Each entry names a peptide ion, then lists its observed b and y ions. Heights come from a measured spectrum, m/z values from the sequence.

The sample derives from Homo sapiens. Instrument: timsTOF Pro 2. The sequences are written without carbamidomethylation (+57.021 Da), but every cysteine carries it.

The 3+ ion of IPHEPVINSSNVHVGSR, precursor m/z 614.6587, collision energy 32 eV
<peaks>
319.172 ... 37 "y3"
418.241 ... 43 "y4"
477.246 ... 41 "b4"
494.267 ... 53 "b9 2+"
555.300 ... 49 "y5"
654.368 ... 34 "y6"
673.367 ... 45 "b6"
683.365 ... 100 "y13 2+"
768.411 ... 39 "y7"
786.451 ... 48 "b7"
816.416 ... 56 "y15 2+"
855.443 ... 49 "y8"
864.942 ... 57 "y16 2+"
1056.518 ... 53 "y10"
1169.602 ... 37 "y11"
1365.723 ... 52 "y13"
</peaks>

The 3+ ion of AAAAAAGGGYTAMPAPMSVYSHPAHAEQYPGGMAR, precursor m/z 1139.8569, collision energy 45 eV
<peaks>
356.193 ... 82 "b5"
427.230 ... 32 "b6"
598.294 ... 60 "b9"
761.358 ... 55 "b10"
862.405 ... 58 "b11"
886.402 ... 100 "y16 2+"
933.443 ... 74 "b12"
1008.457 ... 46 "y9"
1064.483 ... 40 "b13"
1177.544 ... 39 "y22 2+"
1496.170 ... 66 "y29 2+"
1531.689 ... 86 "y30 2+"
</peaks>

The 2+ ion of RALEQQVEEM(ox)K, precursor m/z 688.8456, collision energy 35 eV
<peaks>
294.148 ... 99 "y2"
423.191 ... 50 "y3"
470.272 ... 60 "b4"
552.233 ... 74 "y4"
598.331 ... 85 "b5"
651.302 ... 50 "y5"
726.389 ... 54 "b6"
779.360 ... 48 "y6"
825.458 ... 49 "b7"
907.419 ... 61 "y7"
954.500 ... 74 "b8"
1083.543 ... 100 "b9"
1230.578 ... 32 "b10"
</peaks>

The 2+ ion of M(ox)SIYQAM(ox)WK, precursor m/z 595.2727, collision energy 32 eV
<peaks>
235.075 ... 87 "b2"
348.159 ... 53 "b3"
679.323 ... 50 "y5"
842.387 ... 59 "y6"
955.471 ... 95 "y7"
1042.503 ... 100 "y8"
</peaks>

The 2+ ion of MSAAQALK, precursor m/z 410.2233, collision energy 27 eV
<peaks>
260.197 ... 72 "y2"
331.234 ... 74 "y3"
361.154 ... 23 "b4"
459.293 ... 13 "y4"
530.330 ... 100 "y5"
560.250 ... 67 "b6"
601.367 ... 56 "y6"
688.399 ... 89 "y7"
</peaks>